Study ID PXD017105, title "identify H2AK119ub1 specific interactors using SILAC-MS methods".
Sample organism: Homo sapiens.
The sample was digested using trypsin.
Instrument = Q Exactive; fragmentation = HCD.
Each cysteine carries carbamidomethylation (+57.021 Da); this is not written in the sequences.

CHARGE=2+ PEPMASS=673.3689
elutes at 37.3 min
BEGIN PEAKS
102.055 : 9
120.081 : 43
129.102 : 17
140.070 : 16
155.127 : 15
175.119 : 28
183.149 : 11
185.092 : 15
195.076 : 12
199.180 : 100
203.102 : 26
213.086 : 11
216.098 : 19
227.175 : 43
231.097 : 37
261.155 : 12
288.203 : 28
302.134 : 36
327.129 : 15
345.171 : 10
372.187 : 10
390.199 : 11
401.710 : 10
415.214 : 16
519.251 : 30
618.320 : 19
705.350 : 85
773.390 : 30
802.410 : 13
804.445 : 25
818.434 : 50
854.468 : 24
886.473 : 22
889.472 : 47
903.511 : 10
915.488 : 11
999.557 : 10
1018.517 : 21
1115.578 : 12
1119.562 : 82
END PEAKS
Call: LITEALSVSQER, confident, 99%
Chemical formula: C57H100N16O21; Calculated monoisotopic mass: 1344.7249 Da; Backbone bonds with an ion: 8 of 11; Observed mass: 1344.723 Da
Explained peaks: y1 = 175.12 | y4 = 519.25 | y5 = 618.32 | y6 = 705.35 | y7 = 818.43 | y8 = 889.47 | y9 = 1018.52 | y10 = 1119.56 | b2 = 227.18 | a2 = 199.18 | int TE-CO = 203.10 | int TE-H2O = 213.09 | int SQ = 216.10 | int TE = 231.10 | int TEA = 302.13 | Imm-E = 102.06